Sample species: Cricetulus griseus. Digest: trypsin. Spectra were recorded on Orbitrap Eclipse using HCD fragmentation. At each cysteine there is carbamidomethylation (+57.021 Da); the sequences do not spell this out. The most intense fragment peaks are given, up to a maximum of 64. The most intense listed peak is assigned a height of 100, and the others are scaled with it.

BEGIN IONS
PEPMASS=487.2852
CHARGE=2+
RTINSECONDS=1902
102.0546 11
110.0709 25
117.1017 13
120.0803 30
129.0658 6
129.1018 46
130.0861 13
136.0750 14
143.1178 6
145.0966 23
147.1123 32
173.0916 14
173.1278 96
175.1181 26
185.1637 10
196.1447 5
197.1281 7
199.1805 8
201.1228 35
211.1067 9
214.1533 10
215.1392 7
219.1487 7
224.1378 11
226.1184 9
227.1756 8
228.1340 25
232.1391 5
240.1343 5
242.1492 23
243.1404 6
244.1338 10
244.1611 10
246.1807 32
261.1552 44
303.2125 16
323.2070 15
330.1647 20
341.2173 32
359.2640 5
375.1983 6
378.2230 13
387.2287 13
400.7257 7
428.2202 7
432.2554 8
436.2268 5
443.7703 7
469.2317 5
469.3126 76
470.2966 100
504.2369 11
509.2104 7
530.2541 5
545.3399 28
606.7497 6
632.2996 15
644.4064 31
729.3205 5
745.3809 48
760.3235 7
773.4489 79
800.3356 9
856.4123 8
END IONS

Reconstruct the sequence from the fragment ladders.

Precursor at m/z 487.2852 and 2+, hence neutral mass 972.556 Da.

With water plus a proton (19.018) as the starting point, the y ladder from the C-terminus reads:
y1 175.1181: +156.1003 = R
y2 303.2125: +128.0944 = K
y3 432.2554: +129.0429 = E
y4 545.3399: +113.0845 = L/I
y5 644.4064: +99.0665 = V
y6 773.4489: +129.0425 = E
Mass difference, last y ion to MH+: 200.11 = a gap that fits L/I + S, or T + V (order open)

Reading the b ions from the N-terminus, with a proton (1.007) as the start:
b2 201.1228: +200.1155 = a gap that fits L/I + S, or T + V (order open)
b3 330.1647: +129.0419 = E

These singly charged ions give only part of the sequence: <gap 200.1155>EVLEKR. I and L are not distinguished.

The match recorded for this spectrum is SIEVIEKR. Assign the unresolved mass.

- SI: calculated 200.116, observed 200.1155
The peptide's calculated mass is 972.560 Da.

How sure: very high
Peaks accounted for:
imm(E): 102.0546
a2: 173.1278
y1: 175.1181
b2: 201.1228
y2: 303.2125
b3: 330.1647
y6-H2O++: 378.2230
y6++: 387.2287
y3: 432.2554
y7++: 443.7703
internal VIEK: 470.2966
y4: 545.3399
y5: 644.4064
y6: 773.4489
Further peaks fit a co-eluting peptide: VQLQEAER, charge 2, m/z 486.76; its peaks: b2 228.1340, b3 341.2173, y3 375.1983, y4 504.2369, y5 632.2996, y6 745.3809